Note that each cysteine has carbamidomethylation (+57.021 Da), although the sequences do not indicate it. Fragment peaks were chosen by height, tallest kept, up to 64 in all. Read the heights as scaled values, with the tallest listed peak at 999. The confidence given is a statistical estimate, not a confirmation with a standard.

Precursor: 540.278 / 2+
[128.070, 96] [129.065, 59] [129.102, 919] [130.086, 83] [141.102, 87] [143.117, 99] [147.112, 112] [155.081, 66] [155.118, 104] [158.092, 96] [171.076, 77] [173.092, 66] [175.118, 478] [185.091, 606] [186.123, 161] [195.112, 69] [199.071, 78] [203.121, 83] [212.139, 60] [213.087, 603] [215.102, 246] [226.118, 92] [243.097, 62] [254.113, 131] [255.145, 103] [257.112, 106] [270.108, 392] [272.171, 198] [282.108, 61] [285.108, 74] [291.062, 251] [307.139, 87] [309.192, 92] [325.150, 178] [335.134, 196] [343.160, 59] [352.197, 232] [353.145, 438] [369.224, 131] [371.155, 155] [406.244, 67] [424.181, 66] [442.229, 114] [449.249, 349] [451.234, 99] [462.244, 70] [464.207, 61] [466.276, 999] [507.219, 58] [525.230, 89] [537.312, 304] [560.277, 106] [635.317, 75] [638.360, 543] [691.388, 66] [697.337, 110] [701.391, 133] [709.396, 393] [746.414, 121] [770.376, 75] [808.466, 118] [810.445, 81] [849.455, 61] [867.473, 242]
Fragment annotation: 175.118 = y_1+ +R, 272.171 = y_2+ +P, 369.224 = y_3+ +P, 466.276 = y_4+ +P, 537.312 = y_5+ +A, 638.360 = y_6+ +T, 709.396 = y_7+ +A, 810.445 = y_8+ +T, 867.473 = y_9+ +G, 213.087 = b_2+ +[Delta:H(2)C(2)]-AD, 270.108 = b_3+ +G, 371.155 = b_4+ +T, 158.092 = y_1-NH3+, 255.145 = y_2-NH3+, 352.197 = y_3-NH3+, 449.249 = y_4-NH3+, 691.388 = y_7-H2O+, 849.455 = y_9-H2O+, 353.145 = b_4-H2O+, 424.181 = b_5-H2O+, 525.230 = b_6-H2O+, 185.091 = a_2+, 343.160 = a_4+, 155.081 = int TA-H2O, 173.092 = int TA, 195.112 = int PP
Candidate: [Delta:H(2)C(2)]-ADGTATAPPPR
Estimated confidence: 90%
Not ruled out: nothing close
Calculated mass: 1078.5407 Da; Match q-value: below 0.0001; Protein's organism: Homo sapiens; Measured neutral mass: 1078.541 Da

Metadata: The biological source of the sample is Homo sapiens. Sample details: strain: OCI-AML5; material: cells. The protease here was trypsin. Acquired on Q Exactive HF with HCD.